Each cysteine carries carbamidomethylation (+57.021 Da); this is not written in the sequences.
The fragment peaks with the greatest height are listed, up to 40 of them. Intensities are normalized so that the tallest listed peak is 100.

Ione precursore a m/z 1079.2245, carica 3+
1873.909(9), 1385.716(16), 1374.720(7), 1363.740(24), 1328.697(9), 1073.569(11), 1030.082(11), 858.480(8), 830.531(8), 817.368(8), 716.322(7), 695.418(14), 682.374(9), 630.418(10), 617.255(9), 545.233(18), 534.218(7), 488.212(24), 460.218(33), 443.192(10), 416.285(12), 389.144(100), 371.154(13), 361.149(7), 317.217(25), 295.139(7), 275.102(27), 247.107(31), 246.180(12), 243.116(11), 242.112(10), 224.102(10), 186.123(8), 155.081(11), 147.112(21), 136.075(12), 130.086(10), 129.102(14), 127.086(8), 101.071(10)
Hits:
1. (-17.03)-QYNVGPSASQYPLRSLQPGSEYTVTLVAVK: 0.90
Modifications: cyclisation to pyroglutamate on the N-terminus
Matched intensity: 80%
Bonds covered: 11 of 29
Organism: Equus caballus
Measured neutral mass: 3234.652 Da
Stretches of unproven order: Q1-Y2, P6-Q17, P18-Y22, T23-V24, T25-L26
Peak assignments:
101.071  Imm-Q
127.086  int GP-28
129.102  y_1-18
130.086  y_1-17
136.075  Imm-Y
147.112  y_1
155.081  int GP
224.102  int GPS-18
242.112  int GPS
246.180  y_2
247.107  a_2
275.102  b_2
317.217  y_3
361.149  a_3
371.154  int PGSE
389.144  b_3
416.285  y_4
460.218  a_4
488.212  b_4
534.218  int PGSEY
545.233  b_5
630.418  y_6
682.374  y_13^2
695.418  int PLRSLQ
830.531  y_8
1363.740  y_13
1374.720  y_26^2

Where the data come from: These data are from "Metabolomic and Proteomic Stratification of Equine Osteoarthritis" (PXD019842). organism=Equus caballus. Sample details: material: synovial fluid; extract: ProteoMiner depleted. Enzymatic digestion was performed using trypsin. Measurements were performed with Q Exactive as the instrument.